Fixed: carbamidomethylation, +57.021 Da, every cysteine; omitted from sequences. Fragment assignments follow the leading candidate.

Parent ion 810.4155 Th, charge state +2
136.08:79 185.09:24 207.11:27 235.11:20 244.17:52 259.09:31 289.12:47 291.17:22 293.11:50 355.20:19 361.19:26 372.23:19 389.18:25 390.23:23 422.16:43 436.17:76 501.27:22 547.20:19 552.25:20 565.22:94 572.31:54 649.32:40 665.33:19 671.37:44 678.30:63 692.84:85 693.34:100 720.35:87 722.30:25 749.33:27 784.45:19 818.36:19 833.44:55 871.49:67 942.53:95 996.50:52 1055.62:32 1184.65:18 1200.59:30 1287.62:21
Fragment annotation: y9 (942.53), b4 (565.22), imm Y (136.08), b3 (436.17), y8 (871.49), b5 (678.30), y5 (572.31), y2 (244.17), internal-YE (293.11), b2-H2O (289.12), y6 (671.37), internal-YEE (422.16), internal-EE (259.09), y4 (501.27), b7-H2O (818.36), y7 (784.45), b4-H2O (547.20), y3 (372.23), y3-NH3 (355.20), y11 (1184.65)
Best hit: (+42.01)-TYEEIASLVAEQPK - firm, 99%
Formula: C72H114N16O26; Precursor mass error: +4.6 ppm; Organism: Homo sapiens; Precursor neutral mass: 1618.816 Da; Order not fixed by the main ion series: T1-E3, P13-K14

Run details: Sample: Homo sapiens. Digestion: trypsin. Acquired with HCD fragmentation.